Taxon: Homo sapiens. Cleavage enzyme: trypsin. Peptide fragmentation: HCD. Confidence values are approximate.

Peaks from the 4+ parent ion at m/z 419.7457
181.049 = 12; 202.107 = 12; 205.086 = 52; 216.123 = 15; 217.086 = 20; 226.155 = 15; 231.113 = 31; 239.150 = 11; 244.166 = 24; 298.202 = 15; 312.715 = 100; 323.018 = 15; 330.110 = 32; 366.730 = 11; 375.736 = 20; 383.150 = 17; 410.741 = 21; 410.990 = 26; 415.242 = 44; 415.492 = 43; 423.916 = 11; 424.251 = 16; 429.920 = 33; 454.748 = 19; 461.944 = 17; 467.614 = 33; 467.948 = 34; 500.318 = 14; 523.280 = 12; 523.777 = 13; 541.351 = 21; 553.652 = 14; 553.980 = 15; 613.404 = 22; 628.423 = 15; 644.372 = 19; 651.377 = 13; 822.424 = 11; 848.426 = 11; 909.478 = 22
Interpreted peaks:
244.166,y2
500.318,y4
613.404,y5
375.736,y6++
644.372,y10++
429.920,y10+++
467.614,y11+++
226.155,y2-H2O
909.478,b7-NH3
454.748,b7-H2O++
523.280,b8-H2O++
415.242,parent-H2O++++
415.492,parent-NH3++++
467.948,y11+++ iso1
523.777,b8-H2O++ iso1
Putative peptide: QFLFRPHHIQKPK (prob. 0.99)
Modified residues: none
Bonds covered: 6 of 12
Source protein: Ubiquitin-like modifier-activating enzyme 6 (UBA6, A0AVT1)
Organism: Homo sapiens
Neutral mass: 1674.954 Da
Residues the ladder does not order: Q1-F2, F4-H7, Q10-K11, P12-K13